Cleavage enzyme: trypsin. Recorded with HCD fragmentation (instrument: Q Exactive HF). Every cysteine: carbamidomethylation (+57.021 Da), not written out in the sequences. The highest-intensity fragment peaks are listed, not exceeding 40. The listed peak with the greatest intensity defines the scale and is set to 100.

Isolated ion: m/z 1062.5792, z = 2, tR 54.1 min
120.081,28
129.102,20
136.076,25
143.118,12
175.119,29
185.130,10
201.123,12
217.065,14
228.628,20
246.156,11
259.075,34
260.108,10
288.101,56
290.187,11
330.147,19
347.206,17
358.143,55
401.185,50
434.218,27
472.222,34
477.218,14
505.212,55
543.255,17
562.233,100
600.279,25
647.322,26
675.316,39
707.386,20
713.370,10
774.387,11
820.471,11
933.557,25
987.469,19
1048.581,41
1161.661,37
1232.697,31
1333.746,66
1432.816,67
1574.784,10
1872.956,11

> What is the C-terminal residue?
It is arginine (R).

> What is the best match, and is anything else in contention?
1) QM[Oxidation]VFGIVTAIDLLNFVTAR, probability 0.99

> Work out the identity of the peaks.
{"120.081": "immonium F", "175.119": "y1", "185.130": "AI internal", "201.123": "VT internal", "246.156": "y2", "259.075": "b2-NH3", "347.206": "y3", "358.143": "b3-NH3", "505.212": "b4-NH3", "562.233": "b5-NH3", "675.316": "b6-NH3", "707.386": "y6", "774.387": "b7-NH3", "820.471": "y7", "933.557": "y8", "1048.581": "y9", "1161.661": "y10", "1232.697": "y11", "1333.746": "y12", "1432.816": "y13"}

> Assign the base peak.
Ion: b5-NH3. m/z: 562.233. Corresponds to the first 5 residues (QMVFG), charge 1+ after loss of ammonia.

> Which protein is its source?
Cystathionine beta-synthase (CBS, A0A8V0Y6C9), residues 555 to 573.

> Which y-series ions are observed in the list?
y1, y2, y3, y6, y7, y8, y9, y10, y11, y12 and y13.